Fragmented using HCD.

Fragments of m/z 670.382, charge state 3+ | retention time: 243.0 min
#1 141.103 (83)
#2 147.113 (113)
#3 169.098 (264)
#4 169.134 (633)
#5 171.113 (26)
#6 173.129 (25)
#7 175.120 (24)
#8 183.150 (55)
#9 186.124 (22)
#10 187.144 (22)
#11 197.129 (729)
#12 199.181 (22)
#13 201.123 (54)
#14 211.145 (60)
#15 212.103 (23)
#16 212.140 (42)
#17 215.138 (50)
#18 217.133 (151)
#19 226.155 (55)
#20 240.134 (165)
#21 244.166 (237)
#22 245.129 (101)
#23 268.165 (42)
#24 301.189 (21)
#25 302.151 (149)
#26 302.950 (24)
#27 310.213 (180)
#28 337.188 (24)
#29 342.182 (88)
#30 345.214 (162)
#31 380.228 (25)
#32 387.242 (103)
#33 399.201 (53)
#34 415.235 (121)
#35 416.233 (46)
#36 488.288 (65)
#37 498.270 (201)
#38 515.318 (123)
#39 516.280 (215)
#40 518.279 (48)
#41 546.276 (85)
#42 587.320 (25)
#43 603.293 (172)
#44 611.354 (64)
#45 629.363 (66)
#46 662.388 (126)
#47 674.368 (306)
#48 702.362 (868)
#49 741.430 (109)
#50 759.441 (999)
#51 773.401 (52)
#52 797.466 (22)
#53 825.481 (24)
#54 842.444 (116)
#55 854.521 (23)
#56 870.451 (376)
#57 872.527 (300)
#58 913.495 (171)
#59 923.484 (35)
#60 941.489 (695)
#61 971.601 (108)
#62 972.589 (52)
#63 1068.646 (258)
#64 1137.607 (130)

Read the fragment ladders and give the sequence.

Precursor at m/z 670.382 and 3+, hence neutral mass 2008.124 Da.

Reading the y ions from the C-terminus, with water plus a proton (19.018) as the start:
y1 147.113: +128.095 = K
y2 244.166: +97.053 = P
y3 345.214: +101.048 = T
y5 515.318: +170.104 = possibly A + V, or G + L/I
y6 662.388: +147.070 = F
y7 759.441: +97.053 = P
y8 872.527: +113.086 = L/I
y9 971.601: +99.074 = V
y10 1068.646: +97.045 = P
Beyond the last y ion, up to the whole peptide (MH+): 940.49 = residues not identified by this step

b-ion ladder, read starting at the N-terminus, from a single proton (1.007):
b? 342.182: +341.175 = residues not identified by this step
b? 399.201: +57.019 = G
b? 546.276: +147.075 = F
b? 603.293: +57.017 = G
b? 702.362: +99.069 = V
b? 870.451: +168.089 = possibly A + P
b? 941.489: +71.038 = A
b? 1137.607: +196.118 = possibly P + V

Combined: {341.175}GFGV{168.089}APVLPF{170.104}TPK. These steps give only the mass of each gap. Any L could be I.

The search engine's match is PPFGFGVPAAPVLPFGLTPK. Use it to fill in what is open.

PPF accounts for the 341.175 gap (calc. 341.174).
PA accounts for the 168.089 gap (calc. 168.090).
GL accounts for the 170.104 gap (calc. 170.106).
The peptide's calculated mass is 2008.119 Da.

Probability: 99%
Labelled peaks: 147.11: y1 | 244.17: y2 | 345.21: y3 | 515.32: y5 | 662.39: y6 | 759.44: y7 | 380.23: y7(2+) | 872.53: y8 | 971.60: y9 | 1068.65: y10 | 342.18: b3 | 399.20: b4 | 546.28: b5 | 603.29: b6 | 702.36: b7 | 870.45: b9 | 941.49: b10 | 1137.61: b12 | 226.16: y2-H2O | 741.43: y7-H2O | 854.52: y8-H2O | 825.48: y17-H2O(2+) | 923.48: b10-H2O | 518.28: a5 | 674.37: a7 | 913.50: a10 | 141.10: PA-CO internal | 169.10: PA internal | 169.13: VP-CO internal | 171.11: GL internal | 183.15: LP-CO internal | 187.14: LT-CO internal | 197.13: VP internal | 211.15: LP internal | 215.14: LT internal | 217.13: PF-CO internal | 240.13: PAA internal | 245.13: PF internal | 268.17: VPA internal | 302.15: PFG internal | 310.21: PVL internal | 337.19: PAAP internal | 415.24: LPFG internal | 516.28: PFGLT internal | 611.35: PVLPFG internal